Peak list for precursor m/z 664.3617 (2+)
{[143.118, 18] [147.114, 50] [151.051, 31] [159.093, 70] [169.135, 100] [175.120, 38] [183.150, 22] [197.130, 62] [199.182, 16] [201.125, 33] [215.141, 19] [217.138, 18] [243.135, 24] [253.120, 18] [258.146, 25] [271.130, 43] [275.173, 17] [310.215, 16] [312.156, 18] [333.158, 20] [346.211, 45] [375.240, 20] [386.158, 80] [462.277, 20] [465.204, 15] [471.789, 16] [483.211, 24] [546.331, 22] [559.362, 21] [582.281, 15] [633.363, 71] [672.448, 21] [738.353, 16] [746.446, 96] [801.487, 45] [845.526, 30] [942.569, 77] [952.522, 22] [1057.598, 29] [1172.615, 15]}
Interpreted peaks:
169.14: int(PV-CO)
746.45: y7
386.16: b3
942.57: y9
633.36: y6
197.13: int(PV)
147.11: y1
346.21: y3
271.13: b2
201.13: int(LS)
1057.60: y10
258.15: y2-NH3
483.21: b4
243.14: a2
546.33: y5
312.16: int(DPV)
253.12: b2-H2O
275.17: y2
310.22: int(PVL)
471.79: y9 2+
582.28: b5
1172.62: y11
465.20: b4-H2O
Best candidate: (+42.01)-IDDPVLSSIAQK
Probability correct: 90%
Molecular formula: C58H98N14O21 | Monoisotopic mass: 1326.7031 Da | Precursor error: +4.3 ppm | Intensity explained: 67% | Bond coverage: 10 of 11 | Observed mass: 1326.709 Da

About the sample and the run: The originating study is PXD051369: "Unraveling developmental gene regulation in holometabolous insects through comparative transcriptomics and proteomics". The sample under study is from Bombyx mori. Digestion enzyme: trypsin. Mass spectrometer Orbitrap Exploris 480, fragmentation HCD.